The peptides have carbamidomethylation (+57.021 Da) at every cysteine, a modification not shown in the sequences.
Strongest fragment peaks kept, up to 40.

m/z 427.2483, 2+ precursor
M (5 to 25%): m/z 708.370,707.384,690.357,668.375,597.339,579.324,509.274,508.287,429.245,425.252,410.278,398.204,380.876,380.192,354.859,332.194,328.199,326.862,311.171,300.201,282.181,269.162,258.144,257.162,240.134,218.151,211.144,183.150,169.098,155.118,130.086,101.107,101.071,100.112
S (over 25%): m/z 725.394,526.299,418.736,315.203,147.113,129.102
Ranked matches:
1) KGAVHDVK (confident, 98%)
Chemical formula: C37H64N12O11
Theoretical neutral mass: 852.4818 Da
Error: +0.3 ppm
Share of listed intensity explained: 51%
Bonds covered: 4 of 7
From protein: Dermcidin (DCD, P81605)
Neutral mass: 852.482 Da
Termini: one end was not made by the enzyme
Stretches of unproven order: V4-V7
Fragment matches: 147.113 -> y1 | 597.339 -> y5 | 668.375 -> y6 | 725.394 -> y7 | 257.162 -> b3 | 707.384 -> b7 | 129.102 -> y1-H2O | 130.086 -> y1-NH3 | 579.324 -> y5-H2O | 708.370 -> y7-NH3 | 169.098 -> b2-NH3 | 240.134 -> b3-NH3 | 690.357 -> b7-NH3 | 101.107 -> a1 | 418.736 -> precursor-NH3²⁺

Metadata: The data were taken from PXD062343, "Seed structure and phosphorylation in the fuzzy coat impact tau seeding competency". The sample comes from Homo sapiens. In vitro kinase reaction (2.5 h, 30 °C); SDS-PAGE band excised, reduced, alkylated, in-gel trypsin digest; nano C18 LC (30 min gradient) on Orbitrap Exploris 480, DDA with HCD; phosphosite search with Proteome Discoverer. Experimental condition: treatment: SAPK4 (MAPK13) kinase. The digestion used trypsin. Mass spectrometer: Orbitrap Exploris 480. Fragmentation method: HCD.